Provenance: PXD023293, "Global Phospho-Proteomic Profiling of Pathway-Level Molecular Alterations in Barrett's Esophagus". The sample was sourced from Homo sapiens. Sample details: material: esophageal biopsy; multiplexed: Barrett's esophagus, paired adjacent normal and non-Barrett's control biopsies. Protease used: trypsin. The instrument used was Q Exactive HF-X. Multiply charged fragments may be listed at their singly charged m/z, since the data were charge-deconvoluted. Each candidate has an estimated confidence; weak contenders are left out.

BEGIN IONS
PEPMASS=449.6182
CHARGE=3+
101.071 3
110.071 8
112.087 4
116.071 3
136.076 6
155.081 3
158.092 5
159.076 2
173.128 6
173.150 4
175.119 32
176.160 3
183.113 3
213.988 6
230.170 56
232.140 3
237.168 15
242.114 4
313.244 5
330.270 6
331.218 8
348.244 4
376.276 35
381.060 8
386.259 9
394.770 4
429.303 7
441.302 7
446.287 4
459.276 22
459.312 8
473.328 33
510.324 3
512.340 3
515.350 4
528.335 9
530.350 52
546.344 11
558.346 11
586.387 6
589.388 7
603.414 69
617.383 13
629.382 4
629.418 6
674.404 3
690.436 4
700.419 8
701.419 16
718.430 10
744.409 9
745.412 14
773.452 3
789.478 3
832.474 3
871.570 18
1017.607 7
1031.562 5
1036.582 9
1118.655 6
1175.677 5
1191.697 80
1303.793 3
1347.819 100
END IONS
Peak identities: {"230.170": "intact tag", "530.350": "y3", "376.276": "y1", "473.328": "y2", "237.168": "y2++", "617.383": "b4", "546.344": "b3", "718.430": "b5", "528.335": "b3-H2O", "700.419": "b5-H2O", "459.312": "b2", "441.302": "b2-H2O", "589.388": "a4", "330.270": "a1", "629.418": "y4", "690.436": "a5", "512.340": "y3-H2O"}
Candidate peptides:
1) K[TMT6plex]TSATVGPK[TMT6plex] (0.95)
Molecular formula: C54[13C]8H109N13[15N]2O17 | Calculated mass: 1345.8335 Da | Cleavages seen: 7 of 8 | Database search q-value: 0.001 | Precursor neutral mass: 1345.833 Da | Order not shown by the fragments: K1-T2